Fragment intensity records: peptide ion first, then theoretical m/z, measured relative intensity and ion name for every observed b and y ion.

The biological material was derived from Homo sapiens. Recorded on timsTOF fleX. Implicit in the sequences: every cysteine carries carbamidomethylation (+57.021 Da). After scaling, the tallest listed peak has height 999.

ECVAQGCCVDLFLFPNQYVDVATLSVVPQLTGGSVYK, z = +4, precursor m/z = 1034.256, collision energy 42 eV
- 460.186 / 657 "b4"
- 496.277 / 279 "y4"
- 525.285 / 765 "y10^2"
- 553.298 / 468 "y5"
- 574.819 / 783 "y11^2"
- 588.245 / 351 "b5"
- 610.320 / 567 "y6"
- 711.367 / 477 "y7"
- 805.297 / 432 "b7"
- 824.451 / 999 "y8"
- 917.501 / 441 "y18^2"
- 952.510 / 441 "y9"
- 1049.563 / 819 "y10"
- 1064.396 / 432 "b9"
- 1148.631 / 675 "y11"
- 1179.423 / 279 "b10"
- 1218.145 / 549 "y23^2"
- 1291.679 / 207 "y24^2"
- 1292.507 / 468 "b11"
- 1439.575 / 558 "b12"
- 1447.816 / 513 "y14"
- 1552.659 / 270 "b13"

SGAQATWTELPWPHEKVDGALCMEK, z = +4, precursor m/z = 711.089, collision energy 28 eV
- 344.156 / 490 "b4"
- 516.241 / 472 "b6"
- 702.321 / 845 "b7"
- 757.361 / 554 "y13^2"
- 803.368 / 718 "b8"
- 808.369 / 999 "y7"
- 898.927 / 481 "y15^2"
- 932.411 / 291 "b9"
- 1045.495 / 263 "b10"
- 1070.514 / 563 "y18^2"

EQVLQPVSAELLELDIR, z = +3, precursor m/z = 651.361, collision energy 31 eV
- 258.108 / 102 "b2"
- 288.203 / 337 "y2"
- 357.177 / 375 "b3"
- 379.724 / 435 "y6^2"
- 403.230 / 140 "y3"
- 436.266 / 999 "y7^2"
- 470.261 / 242 "b4"
- 516.314 / 250 "y4"
- 598.320 / 511 "b5"
- 645.357 / 443 "y5"
- 677.882 / 235 "y12^2"
- 695.372 / 375 "b6"
- 741.912 / 340 "y13^2"
- 758.441 / 719 "y6"
- 794.441 / 129 "b7"
- 871.525 / 325 "y7"
- 952.510 / 265 "b9"
- 1000.567 / 151 "y8"
- 1071.604 / 38 "y9"
- 1081.552 / 257 "b10"
- 1158.636 / 42 "y10"
- 1354.758 / 212 "y12"

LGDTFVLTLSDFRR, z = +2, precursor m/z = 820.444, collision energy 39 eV
- 478.288 / 999 "y3"
- 534.256 / 182 "b5"
- 633.324 / 776 "b6"
- 746.408 / 520 "b7"
- 1007.563 / 454 "y8"

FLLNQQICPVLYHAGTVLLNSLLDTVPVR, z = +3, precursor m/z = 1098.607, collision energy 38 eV
- 371.240 / 647 "y3"
- 488.287 / 408 "b4"
- 616.345 / 999 "b5"
- 686.383 / 424 "y6"
- 744.404 / 431 "b6"
- 799.467 / 687 "y7"
- 857.488 / 959 "b7"
- 984.549 / 456 "y18^2"
- 1017.519 / 392 "b8"
- 1034.556 / 583 "b18^2"
- 1091.098 / 583 "b19^2"
- 1113.626 / 288 "y10"
- 1139.152 / 488 "y21^2"
- 1191.636 / 591 "b21^2"
- 1213.640 / 184 "b10"
- 1219.167 / 527 "y22^2"
- 1304.720 / 471 "b23^2"
- 1339.739 / 280 "y24^2"
- 1339.794 / 543 "y12"
- 1362.233 / 543 "b24^2"
- 1438.863 / 184 "y13"
- 1462.291 / 496 "b26^2"

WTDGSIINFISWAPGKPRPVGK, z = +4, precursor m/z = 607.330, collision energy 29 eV
- 468.293 / 505 "y9^2"
- 503.811 / 999 "y10^2"
- 547.215 / 238 "b5"
- 596.851 / 328 "y11^2"
- 640.367 / 934 "y12^2"
- 653.409 / 220 "y6"
- 660.299 / 260 "b6"
- 696.909 / 458 "y13^2"
- 770.443 / 595 "y14^2"
- 773.383 / 87 "b7"
- 781.504 / 36 "y7"
- 827.465 / 296 "y15^2"
- 838.526 / 267 "y8"
- 884.007 / 292 "y16^2"
- 887.426 / 303 "b8"
- 887.452 / 263 "b16^2"
- 935.578 / 375 "y9"
- 940.549 / 285 "y17^2"
- 1006.616 / 256 "y10"
- 1034.494 / 278 "b9"
- 1140.600 / 227 "b21^2"
- 1192.695 / 357 "y11"
- 1279.727 / 238 "y12"

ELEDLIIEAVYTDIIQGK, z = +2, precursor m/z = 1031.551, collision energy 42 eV
- 372.177 / 476 "b3"
- 445.277 / 148 "y4"
- 487.203 / 396 "b4"
- 558.361 / 362 "y5"
- 600.288 / 798 "b5"
- 673.388 / 302 "y6"
- 713.372 / 892 "b6"
- 774.436 / 999 "y7"
- 826.456 / 483 "b7"
- 937.499 / 442 "y8"
- 955.498 / 255 "b8"
- 1026.535 / 329 "b9"
- 1036.567 / 228 "y9"
- 1107.604 / 74 "y10"
- 1236.647 / 382 "y11"
- 1349.731 / 302 "y12"
- 1462.815 / 174 "y13"
- 1575.899 / 402 "y14"

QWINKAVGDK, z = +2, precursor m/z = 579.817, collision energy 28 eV
- 315.145 / 490 "b2"
- 319.161 / 536 "y3"
- 418.230 / 548 "y4"
- 428.229 / 522 "b3"
- 489.267 / 464 "y5"
- 542.272 / 379 "b4"
- 617.362 / 496 "y6"
- 670.367 / 359 "b5"
- 731.405 / 862 "y7"
- 741.404 / 431 "b6"
- 844.489 / 999 "y8"
- 897.494 / 516 "b8"
- 1030.568 / 274 "y9"

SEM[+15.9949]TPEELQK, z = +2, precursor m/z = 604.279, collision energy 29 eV
- 217.082 / 69 "b2"
- 364.117 / 506 "b3"
- 388.255 / 256 "y3"
- 465.165 / 524 "b4"
- 562.218 / 531 "b5"
- 646.341 / 493 "y5"
- 743.393 / 612 "y6"
- 820.303 / 400 "b7"
- 844.441 / 999 "y7"
- 933.387 / 200 "b8"
- 991.477 / 300 "y8"
- 1061.446 / 225 "b9"